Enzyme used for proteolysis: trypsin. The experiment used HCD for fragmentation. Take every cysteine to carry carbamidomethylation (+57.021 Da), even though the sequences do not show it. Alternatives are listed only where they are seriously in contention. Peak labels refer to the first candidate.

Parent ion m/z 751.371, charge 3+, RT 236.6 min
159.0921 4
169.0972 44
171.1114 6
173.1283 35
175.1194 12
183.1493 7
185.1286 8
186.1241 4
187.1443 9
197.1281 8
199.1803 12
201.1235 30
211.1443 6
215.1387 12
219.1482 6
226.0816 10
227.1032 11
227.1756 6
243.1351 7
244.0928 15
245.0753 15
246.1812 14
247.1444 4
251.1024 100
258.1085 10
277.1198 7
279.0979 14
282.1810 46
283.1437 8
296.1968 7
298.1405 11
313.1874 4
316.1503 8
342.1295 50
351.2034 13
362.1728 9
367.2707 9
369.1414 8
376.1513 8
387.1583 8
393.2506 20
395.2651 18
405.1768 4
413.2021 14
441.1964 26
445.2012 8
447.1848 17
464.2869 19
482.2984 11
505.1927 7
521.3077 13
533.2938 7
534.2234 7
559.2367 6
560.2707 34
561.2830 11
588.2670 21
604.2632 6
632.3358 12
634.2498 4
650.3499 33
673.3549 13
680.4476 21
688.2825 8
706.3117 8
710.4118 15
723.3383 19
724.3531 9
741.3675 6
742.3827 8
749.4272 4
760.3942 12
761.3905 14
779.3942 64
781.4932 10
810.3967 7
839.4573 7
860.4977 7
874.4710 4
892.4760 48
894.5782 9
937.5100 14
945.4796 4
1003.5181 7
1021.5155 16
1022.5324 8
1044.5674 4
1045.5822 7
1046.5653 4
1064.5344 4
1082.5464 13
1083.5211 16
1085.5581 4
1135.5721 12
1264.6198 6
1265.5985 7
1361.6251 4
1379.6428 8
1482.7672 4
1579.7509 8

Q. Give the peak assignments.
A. 197.1281 [y3++], 246.1812 [y2], 251.1024 [a2], 279.0979 [b2], 282.1810 [PAL internal], 298.1405 [SLD-H2O internal], 316.1503 [SLD internal], 376.1513 [b3], 393.2506 [y3], 395.2651 [PALL internal], 405.1768 [EQF internal], 447.1848 [b4], 482.2984 [PALLS internal], 521.3077 [y4], 534.2234 [EEQF internal], 560.2707 [b5], 632.3358 [y5-H2O], 650.3499 [y5], 673.3549 [b6], 742.3827 [b7-H2O], 760.3942 [b7], 761.3905 [y6-H2O], 779.3942 [y6], 874.4710 [y7-H2O], 892.4760 [y7], 1003.5181 [y8-H2O], 1021.5155 [y8], 1135.5721 [y9], 1264.6198 [y10], 1361.6251 [y11-H2O], 1379.6428 [y11], 1579.7509 [y13]

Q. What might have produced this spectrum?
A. DYPALLSLDENELEEQFVK
Posterior probability: 0.99

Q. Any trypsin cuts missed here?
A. None.

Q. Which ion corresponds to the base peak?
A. The ion a2 accounts for m/z 251.1024: the first 2 residues (DY), charge 1+, minus CO.

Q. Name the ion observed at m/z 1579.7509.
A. The identity of the m/z 1579.7509 peak is y13: the last 13 residues (SLDENELEEQFVK), charge 1+.

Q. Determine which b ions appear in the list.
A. b2, b3, b4, b5, b6 and b7.